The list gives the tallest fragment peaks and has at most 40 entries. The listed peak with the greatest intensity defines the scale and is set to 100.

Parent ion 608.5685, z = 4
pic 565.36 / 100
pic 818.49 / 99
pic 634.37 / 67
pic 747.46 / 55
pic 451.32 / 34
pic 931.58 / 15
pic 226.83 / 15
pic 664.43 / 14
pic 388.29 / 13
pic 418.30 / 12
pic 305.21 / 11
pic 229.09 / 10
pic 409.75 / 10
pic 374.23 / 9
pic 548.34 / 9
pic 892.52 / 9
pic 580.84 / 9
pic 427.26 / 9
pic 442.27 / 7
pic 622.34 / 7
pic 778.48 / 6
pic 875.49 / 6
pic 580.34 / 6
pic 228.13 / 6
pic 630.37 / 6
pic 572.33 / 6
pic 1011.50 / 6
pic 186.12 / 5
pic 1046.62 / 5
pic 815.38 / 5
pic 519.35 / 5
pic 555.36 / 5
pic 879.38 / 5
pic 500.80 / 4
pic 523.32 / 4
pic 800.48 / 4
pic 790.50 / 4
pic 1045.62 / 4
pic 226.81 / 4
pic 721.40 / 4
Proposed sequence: [TMTpro]-HILANFENLPVAGEYM[Oxidation]HR, probability 90%
Precursor mass error: +0.4 ppm
Explained intensity: 10%
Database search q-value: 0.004
Peak identities: intact tag 305.21, b5^2 427.26, b1 442.27, b8^2 622.34, y9-CH4SO 1011.50, y7-CH4SO 815.38, b2 555.36, y7 879.38, b6^2 500.80
Likely also present: [TMTpro]-LTDLAINNVNK[TMTpro], charge 3, m/z 608.37; its peaks: y1 451.32, b2 519.35, y2 565.36, b3 634.37, y3 664.43, b4 747.46, y4 778.48, b5 818.49, y5 892.52, b6 931.58, b7 1045.62

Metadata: Digest: trypsin. The data come from Orbitrap Fusion Lumos.